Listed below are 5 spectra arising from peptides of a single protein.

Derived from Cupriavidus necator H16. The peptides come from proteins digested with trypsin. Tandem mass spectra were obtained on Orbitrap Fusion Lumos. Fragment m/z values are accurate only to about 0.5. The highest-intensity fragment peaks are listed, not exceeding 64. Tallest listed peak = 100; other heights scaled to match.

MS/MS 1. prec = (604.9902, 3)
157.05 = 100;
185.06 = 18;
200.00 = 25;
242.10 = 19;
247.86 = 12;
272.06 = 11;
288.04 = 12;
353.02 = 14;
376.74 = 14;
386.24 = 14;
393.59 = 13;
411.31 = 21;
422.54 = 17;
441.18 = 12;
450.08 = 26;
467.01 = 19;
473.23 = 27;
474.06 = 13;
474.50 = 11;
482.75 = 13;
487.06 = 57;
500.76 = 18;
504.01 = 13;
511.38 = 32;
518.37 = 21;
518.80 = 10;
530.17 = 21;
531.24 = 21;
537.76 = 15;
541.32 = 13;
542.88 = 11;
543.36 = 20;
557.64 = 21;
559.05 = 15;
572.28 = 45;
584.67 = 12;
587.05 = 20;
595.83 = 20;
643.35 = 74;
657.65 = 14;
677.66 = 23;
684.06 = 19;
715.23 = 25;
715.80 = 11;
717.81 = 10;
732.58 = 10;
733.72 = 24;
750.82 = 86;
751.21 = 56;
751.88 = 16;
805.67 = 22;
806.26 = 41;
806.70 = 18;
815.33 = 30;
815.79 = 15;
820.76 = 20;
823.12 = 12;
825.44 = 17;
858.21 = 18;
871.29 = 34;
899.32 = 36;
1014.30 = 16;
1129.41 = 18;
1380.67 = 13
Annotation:
157.05,a2
185.06,b2
386.24,y7++
450.08,y8++
473.23,y4
572.28,y5
643.35,y6
657.65,y12++
715.23,y13++
750.82,y14++
805.67,b15++
815.33,y15++
871.29,y16++
899.32,y8
1014.30,y9
1129.41,y10
Ranking: {"ALQADGKDDQQAVLRGK": 0.99}

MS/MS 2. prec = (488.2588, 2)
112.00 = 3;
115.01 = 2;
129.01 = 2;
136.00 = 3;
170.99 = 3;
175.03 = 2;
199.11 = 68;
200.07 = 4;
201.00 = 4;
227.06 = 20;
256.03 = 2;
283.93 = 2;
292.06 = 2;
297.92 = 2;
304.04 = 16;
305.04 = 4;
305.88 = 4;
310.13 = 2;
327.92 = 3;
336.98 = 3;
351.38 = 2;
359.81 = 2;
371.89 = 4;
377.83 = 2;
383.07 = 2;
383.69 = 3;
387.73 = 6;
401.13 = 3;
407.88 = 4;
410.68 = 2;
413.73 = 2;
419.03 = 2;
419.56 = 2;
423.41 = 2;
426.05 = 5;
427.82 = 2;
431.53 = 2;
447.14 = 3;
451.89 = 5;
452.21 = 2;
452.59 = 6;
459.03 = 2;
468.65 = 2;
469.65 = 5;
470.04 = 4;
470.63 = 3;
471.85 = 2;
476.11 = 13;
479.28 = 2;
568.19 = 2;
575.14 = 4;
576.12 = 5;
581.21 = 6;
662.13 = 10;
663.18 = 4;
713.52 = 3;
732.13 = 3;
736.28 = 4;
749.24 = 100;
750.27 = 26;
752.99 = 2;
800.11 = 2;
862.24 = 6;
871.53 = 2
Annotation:
175.03,y1
199.11,a2
227.06,b2
304.04,y2
419.03,y3
476.11,y4
575.14,y5
662.13,y6
663.18,y6 isotope
732.13,y7-NH3
749.24,y7
750.27,y7 isotope
862.24,y8
Ranking: {"IISSVGDER": 0.99}

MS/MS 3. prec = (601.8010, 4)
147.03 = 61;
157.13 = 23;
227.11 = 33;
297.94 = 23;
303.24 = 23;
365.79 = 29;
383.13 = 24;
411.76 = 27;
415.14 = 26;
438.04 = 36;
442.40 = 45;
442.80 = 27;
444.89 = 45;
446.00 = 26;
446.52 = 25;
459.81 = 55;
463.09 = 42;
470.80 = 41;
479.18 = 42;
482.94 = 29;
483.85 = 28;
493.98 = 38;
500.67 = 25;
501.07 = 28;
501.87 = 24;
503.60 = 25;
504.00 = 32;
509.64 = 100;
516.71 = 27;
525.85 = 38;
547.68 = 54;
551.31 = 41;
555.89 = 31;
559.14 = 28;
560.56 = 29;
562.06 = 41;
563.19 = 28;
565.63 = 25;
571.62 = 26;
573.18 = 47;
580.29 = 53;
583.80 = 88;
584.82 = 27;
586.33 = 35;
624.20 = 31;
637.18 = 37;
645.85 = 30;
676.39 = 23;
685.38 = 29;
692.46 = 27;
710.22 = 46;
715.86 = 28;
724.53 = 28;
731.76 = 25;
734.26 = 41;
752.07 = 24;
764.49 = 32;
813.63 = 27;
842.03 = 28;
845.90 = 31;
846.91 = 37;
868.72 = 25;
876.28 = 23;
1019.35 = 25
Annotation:
147.03,y1
479.18,y4
493.98,b10++ or y9++
516.71,y13+++ or b14-H2O+++
571.62,b11++
580.29,y5
586.33,b6
637.18,y6
685.38,b7
710.22,y12++ or b13++
Ranking: {"GKIISSVGDERYLFSDGTGQM(ox)K": 0.99}

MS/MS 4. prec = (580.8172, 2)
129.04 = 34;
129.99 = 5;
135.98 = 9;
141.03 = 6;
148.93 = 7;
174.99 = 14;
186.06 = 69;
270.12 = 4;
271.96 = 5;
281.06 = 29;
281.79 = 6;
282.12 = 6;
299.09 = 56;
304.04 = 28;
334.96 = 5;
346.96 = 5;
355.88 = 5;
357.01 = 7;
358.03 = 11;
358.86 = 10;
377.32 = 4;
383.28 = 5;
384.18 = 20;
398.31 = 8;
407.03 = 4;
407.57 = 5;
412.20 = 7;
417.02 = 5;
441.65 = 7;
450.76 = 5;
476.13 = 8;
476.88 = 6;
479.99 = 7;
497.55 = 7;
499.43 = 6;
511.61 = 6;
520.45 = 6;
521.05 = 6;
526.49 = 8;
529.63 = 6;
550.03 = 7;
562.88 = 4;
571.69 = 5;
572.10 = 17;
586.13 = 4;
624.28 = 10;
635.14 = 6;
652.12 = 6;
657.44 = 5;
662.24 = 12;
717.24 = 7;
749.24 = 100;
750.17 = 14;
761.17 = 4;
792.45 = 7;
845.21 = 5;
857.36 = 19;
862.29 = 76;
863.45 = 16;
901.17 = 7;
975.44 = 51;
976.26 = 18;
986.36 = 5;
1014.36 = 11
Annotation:
174.99,y1
186.06,b2
281.06,b3-H2O
299.09,b3
304.04,y2
384.18,a4
412.20,b4
476.13,y4
571.69,p-H2O++
586.13,b6
662.24,y6
749.24,y7
750.17,y7 isotope
845.21,y8-NH3
857.36,b9
862.29,y8
863.45,y8 isotope
975.44,y9
976.26,y9 isotope
986.36,b10
Ranking: {"GKIISSVGDER": 0.99}

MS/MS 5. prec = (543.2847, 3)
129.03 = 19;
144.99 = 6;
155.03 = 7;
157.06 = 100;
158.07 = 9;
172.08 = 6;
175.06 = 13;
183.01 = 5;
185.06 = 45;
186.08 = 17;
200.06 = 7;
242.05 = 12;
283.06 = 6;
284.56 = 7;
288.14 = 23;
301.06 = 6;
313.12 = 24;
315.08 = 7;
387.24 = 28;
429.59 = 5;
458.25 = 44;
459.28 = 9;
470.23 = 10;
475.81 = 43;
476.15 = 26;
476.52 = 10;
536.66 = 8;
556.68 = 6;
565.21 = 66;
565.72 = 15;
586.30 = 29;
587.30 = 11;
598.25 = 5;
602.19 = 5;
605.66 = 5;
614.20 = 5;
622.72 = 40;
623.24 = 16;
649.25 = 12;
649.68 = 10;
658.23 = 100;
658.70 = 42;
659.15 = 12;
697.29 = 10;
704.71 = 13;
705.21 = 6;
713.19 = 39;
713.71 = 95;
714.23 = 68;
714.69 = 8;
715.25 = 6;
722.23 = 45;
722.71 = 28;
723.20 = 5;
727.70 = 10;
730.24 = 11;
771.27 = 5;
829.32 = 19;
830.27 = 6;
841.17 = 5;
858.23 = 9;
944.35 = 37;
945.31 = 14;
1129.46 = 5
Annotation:
157.06,a2 or y1-H2O
175.06,y1
185.06,b2
288.14,y2
313.12,b3
387.24,y3
458.25,y4
459.28,y4 isotope
536.66,y9++
565.21,y10++
586.30,y5
587.30,y5 isotope
622.72,y11++
649.25,y12-H2O++
658.23,y12++
697.29,y6-NH3
714.23,y6
722.23,y13++
727.70,b14++
829.32,y7
830.27,y7 isotope
944.35,y8
945.31,y8 isotope
1129.46,y10
Ranking: {"ALQADGKDDQQAVLR": 0.99}

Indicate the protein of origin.
NirD/YgiW/YdeI family stress tolerance protein (H16_B0194, Q0K4S9).

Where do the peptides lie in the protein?
ALQADGKDDQQAVLR (38-52), ALQADGKDDQQAVLRGK (38-54), GKIISSVGDER (53-63), GKIISSVGDERYLFSDGTGQMK (53-74), IISSVGDER (55-63).

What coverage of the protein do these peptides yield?
The peptides include 37 of the 118 residues of the protein (31%).